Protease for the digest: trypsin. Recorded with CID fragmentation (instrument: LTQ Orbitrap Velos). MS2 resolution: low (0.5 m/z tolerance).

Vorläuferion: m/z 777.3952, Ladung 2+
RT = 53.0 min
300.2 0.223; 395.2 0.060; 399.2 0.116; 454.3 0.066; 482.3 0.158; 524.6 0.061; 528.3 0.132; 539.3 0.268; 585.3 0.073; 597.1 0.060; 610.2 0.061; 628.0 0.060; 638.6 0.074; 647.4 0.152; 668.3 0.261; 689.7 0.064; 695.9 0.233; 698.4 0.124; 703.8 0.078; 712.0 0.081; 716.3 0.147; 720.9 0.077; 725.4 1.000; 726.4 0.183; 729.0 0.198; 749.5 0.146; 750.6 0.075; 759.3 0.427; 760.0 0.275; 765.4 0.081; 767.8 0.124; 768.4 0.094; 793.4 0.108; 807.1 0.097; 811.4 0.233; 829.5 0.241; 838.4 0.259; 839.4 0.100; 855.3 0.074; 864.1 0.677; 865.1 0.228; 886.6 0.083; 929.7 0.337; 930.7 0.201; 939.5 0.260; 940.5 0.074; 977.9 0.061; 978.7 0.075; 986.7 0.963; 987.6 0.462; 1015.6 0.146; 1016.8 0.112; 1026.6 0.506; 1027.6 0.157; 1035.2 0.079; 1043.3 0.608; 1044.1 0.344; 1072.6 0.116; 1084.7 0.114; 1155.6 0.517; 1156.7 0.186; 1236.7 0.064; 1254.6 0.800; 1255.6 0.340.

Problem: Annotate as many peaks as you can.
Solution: 395.2 y3 +TFK, 482.3 y4 +S, 539.3 y5 +G, 668.3 y6 +E, 725.4 y7 +G, 838.4 y8 +L, 939.5 y9 +T, 1026.6 y10 +S, 1155.6 y11 +E, 1254.6 y12 +V, 628.0 y12++, 720.9 y13++ +W, 300.2 b2 +IW, 399.2 b3 +V, 528.3 b4 +E, 716.3 b6 +ST, 829.5 b7 +L, 886.6 b8 +G, 1015.6 b9 +E, 1072.6 b10 +G, 1236.7 y12-H2O, 712.0 y13-H2O++, 698.4 b6-H2O, 811.4 b7-H2O, 768.4 parent-H2O++, 726.4 y7 iso1, 839.4 y8 iso1, 940.5 y9 iso1, 1016.8 b9 iso1, 1027.6 y10 iso1, 1156.7 y11 iso1, 1255.6 y12 iso1

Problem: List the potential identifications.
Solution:
#1 IWVESTLGEGSTFK - almost certain

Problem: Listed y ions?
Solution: y3, y4, y5, y6, y7, y8, y9, y10, y11, y12 and y13.

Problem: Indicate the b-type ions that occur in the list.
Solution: b2, b3, b4, b6, b7, b8, b9 and b10.

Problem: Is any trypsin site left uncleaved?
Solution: No site was missed.

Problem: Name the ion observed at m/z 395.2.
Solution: The peak at m/z 395.2 belongs to y3, i.e. the last 3 residues (TFK), charge 1+.